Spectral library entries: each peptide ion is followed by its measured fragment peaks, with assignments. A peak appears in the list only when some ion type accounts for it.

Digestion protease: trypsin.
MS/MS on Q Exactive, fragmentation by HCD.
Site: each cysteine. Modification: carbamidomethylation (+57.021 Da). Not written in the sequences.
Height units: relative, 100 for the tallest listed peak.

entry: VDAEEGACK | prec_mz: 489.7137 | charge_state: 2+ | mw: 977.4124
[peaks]
129.103;100 (y1-H2O)
130.086;23 (y1-NH3)
147.113;33 (y1)
187.107;20 (a2)
215.103;29 (b2)
258.143;20 (a3)
289.096;7 (int(GAC))
307.146;27 (y2)
378.181;8 (y3)
435.202;17 (y4)
564.242;23 (y5)
764.327;17 (y7)
879.351;11 (y8)
END
Confidence: 99%